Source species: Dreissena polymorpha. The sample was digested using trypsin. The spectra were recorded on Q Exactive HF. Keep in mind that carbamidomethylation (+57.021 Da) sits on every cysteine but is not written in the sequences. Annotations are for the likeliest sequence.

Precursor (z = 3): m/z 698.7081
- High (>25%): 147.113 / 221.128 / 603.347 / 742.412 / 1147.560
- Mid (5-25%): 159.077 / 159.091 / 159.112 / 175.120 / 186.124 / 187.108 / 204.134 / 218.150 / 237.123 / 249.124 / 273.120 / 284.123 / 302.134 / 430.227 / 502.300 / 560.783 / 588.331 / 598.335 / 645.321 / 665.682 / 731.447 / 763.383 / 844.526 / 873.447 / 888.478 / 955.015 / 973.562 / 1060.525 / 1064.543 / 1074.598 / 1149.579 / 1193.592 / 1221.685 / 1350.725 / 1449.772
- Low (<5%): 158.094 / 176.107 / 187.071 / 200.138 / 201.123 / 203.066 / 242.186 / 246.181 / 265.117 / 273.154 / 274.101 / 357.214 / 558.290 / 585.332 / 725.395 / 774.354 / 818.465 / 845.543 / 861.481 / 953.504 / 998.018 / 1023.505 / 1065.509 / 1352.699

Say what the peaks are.
y1+ +K 147.113
y2+ +A 218.150
y5+ +GNI 502.300
y6+ +T 603.347
y7+ +K 731.447
y8+ +L 844.526
y9+ +E 973.562
y10+ +T 1074.598
y11+ +F 1221.685
y12+ +E 1350.725
y13+ +V 1449.772
y13++ 725.395
y16++ +SGK 861.481
y17+++ +A 598.335
y19++ +SD 998.018
y19+++ 665.682
b2+ +VS 187.108
b3+ +D 302.134
b7+ 645.321
b9+ +VE 873.447
y2-H2O+ 200.138
y2-NH3+ 201.123
y6-H2O+ 585.332
y7-H2O++ 357.214
y17-NH3++ 888.478
b3-H2O+ 284.123
a2+ 159.112
internal-AS 159.077
internal-GK 186.124
internal-DA 187.071
internal-SD 203.066
internal-FT-CO 221.128
internal-LK 242.186
internal-FT 249.124
internal-TGN 273.120
internal-SGK 273.154
internal-SDA 274.101

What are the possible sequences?
- VSDASGKVEFTELKTGNIAK (firm)